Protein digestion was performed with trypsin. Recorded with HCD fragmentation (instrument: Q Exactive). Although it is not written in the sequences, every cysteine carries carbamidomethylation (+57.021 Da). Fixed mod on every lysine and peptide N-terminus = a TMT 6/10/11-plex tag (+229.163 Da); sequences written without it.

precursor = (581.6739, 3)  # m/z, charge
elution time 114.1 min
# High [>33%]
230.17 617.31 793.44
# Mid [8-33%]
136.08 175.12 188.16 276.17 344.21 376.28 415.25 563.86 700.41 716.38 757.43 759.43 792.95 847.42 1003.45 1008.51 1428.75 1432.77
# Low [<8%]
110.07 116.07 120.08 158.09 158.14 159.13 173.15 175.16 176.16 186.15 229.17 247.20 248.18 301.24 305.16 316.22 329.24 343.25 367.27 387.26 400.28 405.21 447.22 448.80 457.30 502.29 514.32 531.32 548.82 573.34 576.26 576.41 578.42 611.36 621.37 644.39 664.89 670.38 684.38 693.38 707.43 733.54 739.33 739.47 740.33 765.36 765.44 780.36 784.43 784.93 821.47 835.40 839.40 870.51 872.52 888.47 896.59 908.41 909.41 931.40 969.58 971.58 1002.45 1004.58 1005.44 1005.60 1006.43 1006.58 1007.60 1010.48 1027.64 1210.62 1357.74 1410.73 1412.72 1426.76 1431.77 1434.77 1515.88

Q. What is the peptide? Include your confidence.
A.
1) NASDVMYKK: high

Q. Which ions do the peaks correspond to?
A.
imm Y	136.08
cleaved tag	230.17
a1	316.22
b1	344.21
y2 2+	367.27
y1	376.28
a2	387.26
b2	415.25
y3 2+	448.80
b3	502.29
y4 2+	514.32
y5 2+	563.86
b4	617.31
y6 2+	621.37
y7 2+	664.89
b8 2+	684.38
y8 2+	700.41
b5	716.38
y2	733.54
b6	847.42
y3	896.59
b7	1010.48
y4	1027.64

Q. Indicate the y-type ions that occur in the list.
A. y1, y2, y3, y4, y5, y6, y7 and y8.

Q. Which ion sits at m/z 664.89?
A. The signal at m/z 664.89 corresponds to y7 2+, namely the last 7 residues (SDVMYKK), charge 2+.